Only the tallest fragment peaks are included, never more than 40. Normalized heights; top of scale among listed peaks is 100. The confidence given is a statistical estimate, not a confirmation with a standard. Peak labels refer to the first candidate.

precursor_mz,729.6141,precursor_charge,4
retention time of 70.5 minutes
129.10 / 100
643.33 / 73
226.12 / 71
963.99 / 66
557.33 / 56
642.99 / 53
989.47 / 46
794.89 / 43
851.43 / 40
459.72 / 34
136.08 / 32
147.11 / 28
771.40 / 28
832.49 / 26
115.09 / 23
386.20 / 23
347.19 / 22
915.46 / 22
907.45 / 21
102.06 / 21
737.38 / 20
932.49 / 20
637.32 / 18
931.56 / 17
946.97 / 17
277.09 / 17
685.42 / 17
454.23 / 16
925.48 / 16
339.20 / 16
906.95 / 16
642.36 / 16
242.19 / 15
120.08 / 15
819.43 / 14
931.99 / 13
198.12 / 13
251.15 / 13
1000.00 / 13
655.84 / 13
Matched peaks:
147.11 y1 +K
347.19 y3 +AE
557.33 y5 +PI
685.42 y6 +K
832.49 y7 +F
931.56 y8 +V
655.84 y11++ +TM[+15.9949]M
737.38 y12++ +Y
794.89 y13++ +D
851.43 y14++ +I
915.46 y15++ +Q
963.99 y16++ +P
642.99 y16+++
242.19 b2 +LK
642.36 b7
771.40 b8 +E
386.20 b8++
459.72 b9++ +M[+15.9949]
989.47 b10 +A
129.10 y1-H2O
819.43 y14-CH4SO++
906.95 y15-NH3++
931.99 y16-CH4SO++
339.20 b4-NH3
925.48 b10-CH4SO
198.12 internal-PQ-CO
226.12 internal-PQ
277.09 internal-EM[+15.9949]
454.23 internal-PQID
102.06 immonium E
120.08 immonium F
136.08 immonium Y
643.33 y16+++ 13C
907.45 y15-NH3++ 13C
932.49 y16-CH4SO++ 13C
Putative peptide: LKGGTNAEM[+15.9949]APQIDYTM[+15.9949]MVFKPIAEK (0.50); alternatively LKGGTNAEM[+15.9949]APQIDYTMM[+15.9949]VFKPIAEK (0.45)
Protein's organism: Mus musculus

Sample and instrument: organism=Mus musculus. Conditions of this sample: strain: mHippoE-2; material: hippocampal cell line lysate; extract: RNA pulldown, streptavidin-agarose, biotin elution. The digestion used trypsin. Data were collected on Q Exactive HF.